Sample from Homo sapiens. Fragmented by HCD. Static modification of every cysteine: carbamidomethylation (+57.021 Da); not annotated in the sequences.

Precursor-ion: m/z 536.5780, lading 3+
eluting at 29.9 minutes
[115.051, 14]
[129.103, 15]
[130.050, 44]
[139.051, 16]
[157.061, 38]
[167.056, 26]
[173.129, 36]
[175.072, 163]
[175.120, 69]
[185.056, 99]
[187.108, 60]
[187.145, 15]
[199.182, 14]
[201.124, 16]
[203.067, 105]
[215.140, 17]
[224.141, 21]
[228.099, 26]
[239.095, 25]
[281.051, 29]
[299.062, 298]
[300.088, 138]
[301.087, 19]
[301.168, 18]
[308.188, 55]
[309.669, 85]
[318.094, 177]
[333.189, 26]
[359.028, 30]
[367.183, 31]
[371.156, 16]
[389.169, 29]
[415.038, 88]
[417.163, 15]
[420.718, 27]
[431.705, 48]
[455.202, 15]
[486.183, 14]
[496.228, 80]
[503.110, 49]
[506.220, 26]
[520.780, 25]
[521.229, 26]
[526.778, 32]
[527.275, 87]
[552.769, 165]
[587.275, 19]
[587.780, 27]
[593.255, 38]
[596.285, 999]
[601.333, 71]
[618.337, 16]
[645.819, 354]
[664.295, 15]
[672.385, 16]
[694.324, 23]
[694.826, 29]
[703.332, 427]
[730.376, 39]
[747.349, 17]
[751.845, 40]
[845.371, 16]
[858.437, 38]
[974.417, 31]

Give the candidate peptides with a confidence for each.
#1 DSDVSLEEDRESAR	0.99

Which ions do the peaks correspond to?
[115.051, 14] unassigned
[129.103, 15] unassigned
[130.050, 44] unassigned
[139.051, 16] unassigned
[157.061, 38] unassigned
[167.056, 26] unassigned
[173.129, 36] internal SL-CO
[175.072, 163] a(2)
[175.120, 69] y(1)
[185.056, 99] b(2)-H2O
[187.108, 60] internal VS
[187.145, 15] unassigned
[199.182, 14] unassigned
[201.124, 16] internal SL
[203.067, 105] b(2)
[215.140, 17] unassigned
[224.141, 21] unassigned
[228.099, 26] unassigned
[239.095, 25] unassigned
[281.051, 29] unassigned
[299.062, 298] unassigned
[300.088, 138] unassigned
[301.087, 19] unassigned
[301.168, 18] unassigned
[308.188, 55] unassigned
[309.669, 85] y(5)(2+)
[318.094, 177] b(3)
[333.189, 26] y(3)
[359.028, 30] unassigned
[367.183, 31] y(6)(2+)
[371.156, 16] unassigned
[389.169, 29] a(4)
[415.038, 88] unassigned
[417.163, 15] b(4)
[420.718, 27] unassigned
[431.705, 48] y(7)(2+)
[455.202, 15] unassigned
[486.183, 14] b(5)-H2O
[496.228, 80] y(8)(2+)
[503.110, 49] unassigned
[506.220, 26] unassigned
[520.780, 25] unassigned
[521.229, 26] unassigned
[526.778, 32] unassigned
[527.275, 87] unassigned
[552.769, 165] y(9)(2+)
[587.275, 19] y(10)-H2O(2+)
[587.780, 27] y(10)-H2O(2+) 13C
[593.255, 38] unassigned
[596.285, 999] y(10)(2+)
[601.333, 71] unassigned
[618.337, 16] y(5)
[645.819, 354] y(11)(2+)
[664.295, 15] unassigned
[672.385, 16] unassigned
[694.324, 23] y(12)-H2O(2+)
[694.826, 29] y(12)-NH3(2+)
[703.332, 427] y(12)(2+)
[730.376, 39] unassigned
[747.349, 17] unassigned
[751.845, 40] unassigned
[845.371, 16] y(7)-NH3
[858.437, 38] unassigned
[974.417, 31] y(8)-NH3